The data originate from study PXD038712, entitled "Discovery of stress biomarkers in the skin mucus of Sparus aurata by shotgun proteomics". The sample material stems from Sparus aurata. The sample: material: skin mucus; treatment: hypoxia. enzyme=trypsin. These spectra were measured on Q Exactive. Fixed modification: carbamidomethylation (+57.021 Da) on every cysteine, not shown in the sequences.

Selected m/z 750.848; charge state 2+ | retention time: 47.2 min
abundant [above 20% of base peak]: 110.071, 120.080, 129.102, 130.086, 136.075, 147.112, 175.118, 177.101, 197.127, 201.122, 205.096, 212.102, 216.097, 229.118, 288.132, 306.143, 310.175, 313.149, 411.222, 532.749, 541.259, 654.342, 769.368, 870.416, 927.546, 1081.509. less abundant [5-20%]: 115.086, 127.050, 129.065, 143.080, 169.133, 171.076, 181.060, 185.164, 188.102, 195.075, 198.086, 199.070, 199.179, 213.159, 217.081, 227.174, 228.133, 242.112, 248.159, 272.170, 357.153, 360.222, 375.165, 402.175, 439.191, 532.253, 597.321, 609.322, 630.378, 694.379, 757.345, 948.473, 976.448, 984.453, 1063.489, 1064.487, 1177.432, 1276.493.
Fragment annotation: 147.112 y1; 310.175 y2; 411.222 y3; 597.321 y5; 654.342 y6; 769.368 y7; 870.416 y8; 984.453 y9; 1081.509 y10; 541.259 y10^2+; 205.096 b2; 306.143 b3; 129.102 y1-18; 130.086 y1-17; 1063.489 y10-18; 1064.487 y10-17; 532.253 y10-18^2+; 532.749 y10-17^2+; 288.132 b3-18; 402.175 b4-18; 177.101 a2; 188.102 internal TN-28; 198.086 internal TN-18; 199.070 internal TN[Deamidated]-18; 201.122 internal VT; 212.102 internal NP; 216.097 internal TN; 217.081 internal TN[Deamidated]; 313.149 internal TNP; 120.080 imm(F); 136.075 imm(Y)
Interpretation: GFTNPNTN[Deamidated]GSVTYK (0.99)
Modifications: deamidation on N8; Molecular formula: C65H97N17O24; Share of listed intensity explained: 67%; Bonds covered: 11 of 13; Species: Sparus aurata; Observed mass: 1499.681 Da; Order not shown by the fragments: G1-F2, S10-V11